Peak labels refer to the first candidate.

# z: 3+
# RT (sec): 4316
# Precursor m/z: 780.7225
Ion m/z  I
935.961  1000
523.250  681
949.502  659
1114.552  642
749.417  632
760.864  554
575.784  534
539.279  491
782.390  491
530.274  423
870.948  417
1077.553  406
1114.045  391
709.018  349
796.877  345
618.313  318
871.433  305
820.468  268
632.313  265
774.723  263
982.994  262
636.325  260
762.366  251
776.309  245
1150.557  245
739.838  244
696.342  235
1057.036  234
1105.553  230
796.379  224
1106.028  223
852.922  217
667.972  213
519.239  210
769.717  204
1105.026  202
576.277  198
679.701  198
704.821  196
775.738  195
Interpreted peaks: {"y4+": 523.25, "y5+": 636.33, "y6+": 749.42, "y8+": 949.50, "y9+": 1077.55, "y9++": 539.28, "y15++": 871.43, "y16++": 935.96, "y19++": 1114.05, "b11++": 632.31, "b12++": 696.34, "b13++": 760.86, "b14++": 796.38, "b15++": 852.92, "b17++": 982.99, "y5-H2O+": 618.31, "y9-H2O++": 530.27, "y19-H2O++": 1105.03, "precursor-H2O+++": 774.72, "b14++ 13C": 796.88, "y19++ 13C": 1114.55}
Putative IDs:
#1 IDQLEGDHQ[+0.9840]LIQEALIFDNK (65%)
#2 IDQ[+0.9840]LEGDHQLIQEALIFDNK (20%)
The site of the modification is ambiguous.
Source protein: Alpha-actinin-1 (ACTN1, P12814); Residues: 685-704; Organism: Homo sapiens; Measured neutral mass: 2339.146 Da

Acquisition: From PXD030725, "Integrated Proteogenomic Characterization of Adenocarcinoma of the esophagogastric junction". Organism: Homo sapiens. Sample conditions: material: esophagogastric junction tissue. Protein cleavage by trypsin. Instrument used: autoflex.